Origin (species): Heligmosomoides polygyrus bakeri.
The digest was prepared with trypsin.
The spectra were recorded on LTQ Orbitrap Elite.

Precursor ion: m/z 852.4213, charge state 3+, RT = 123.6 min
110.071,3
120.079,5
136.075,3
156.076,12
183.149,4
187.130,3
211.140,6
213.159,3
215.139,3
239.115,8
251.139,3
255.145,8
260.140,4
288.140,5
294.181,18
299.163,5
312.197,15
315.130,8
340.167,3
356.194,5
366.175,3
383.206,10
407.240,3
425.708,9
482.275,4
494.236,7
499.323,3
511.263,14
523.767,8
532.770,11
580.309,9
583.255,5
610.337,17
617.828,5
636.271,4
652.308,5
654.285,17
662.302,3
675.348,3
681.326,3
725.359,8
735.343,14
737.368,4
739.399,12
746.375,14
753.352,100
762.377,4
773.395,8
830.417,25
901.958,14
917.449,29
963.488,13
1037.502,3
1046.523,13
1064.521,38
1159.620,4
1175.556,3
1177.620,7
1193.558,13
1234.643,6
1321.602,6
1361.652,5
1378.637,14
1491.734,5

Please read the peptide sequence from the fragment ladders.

The 3+ precursor at m/z 852.4213 corresponds to a neutral mass of 2554.242 Da.

Take water plus a proton (19.018) as the start and read the y series from the C-terminus:
y1 156.076: +137.058 = H
y2 255.145: +99.069 = V
y3 383.206: +128.061 = Q
y4 511.263: +128.057 = Q
y5 610.337: +99.074 = V
y6 773.395: +163.058 = Y
y7 830.417: +57.022 = G
y8 917.449: +87.032 = S
y10 1193.558: +276.109 = possibly E + F (order not shown)
y12 1378.637: +185.079 = possibly A + N, or G + Q (order not shown)
Difference between MH+ and the last y ion: 1176.61 = a gap that this step does not resolve

Beginning at a proton (1.007), read the b ions from the N-terminus:
b2 239.115: +238.108 = possibly H + T (order not shown)
b ion 583.255: +344.140 = a gap that this step does not resolve
b ion 654.285: +71.030 = A
b ion 753.352: +99.067 = V
b ion 963.488: +210.136 = possibly L/I + P (order not shown)
b ion 1177.620: +214.132 = possibly L/I + T (order not shown)
b ion 1234.643: +57.023 = G
b ion 1491.734: +257.091 = possibly E + Q (order not shown)

Joining the ladders at b 1234.643 and y 1193.558: 128.06 = Q
Joining the ladders at b 1491.734 and y 1193.558: 129.04 = E
Joining the ladders at b 1491.734 and y 917.449: 147.07 = F

What the steps support is <238.108><344.140>AV<210.136><214.132>GQEFSGYVQQVH; they leave the rest open.

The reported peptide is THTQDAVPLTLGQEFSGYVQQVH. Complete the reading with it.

238.108 Da is TH, whose residues add up to 238.107.
344.140 Da is TQD, whose residues add up to 344.133.
210.136 Da is PL, whose residues add up to 210.137.
214.132 Da is TL, whose residues add up to 214.132.
Its calculated mass is 2554.245 Da, and the precursor gives 2554.242.

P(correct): 99%
Explained peaks:
y1+ 156.076
y2+ 255.145
y3+ 383.206
y4+ 511.263
y5+ 610.337
y6+ 773.395
y7+ 830.417
y8+ 917.449
y10+ 1193.558
y12+ 1378.637
y16++ 901.958
b2+ 239.115
b5+ 583.255
b6+ 654.285
b7+ 753.352
b8++ 425.708
b9+ 963.488
b10++ 532.770
b11+ 1177.620
b12+ 1234.643
b12++ 617.828
b14+ 1491.734
b14++ 746.375
y3-NH3+ 366.175
y4-NH3+ 494.236
y10-H2O+ 1175.556
y11-H2O++ 652.308
b6-H2O+ 636.271
b7-H2O+ 735.343
b10-H2O+ 1046.523
b10-H2O++ 523.767
b11-H2O+ 1159.620
b11-H2O++ 580.309
b14-H2O++ 737.368
a7+ 725.359
int. LT 215.139
int. QDA 315.130
int. VQQ 356.194
immonium H 110.071
immonium F 120.079
immonium Y 136.075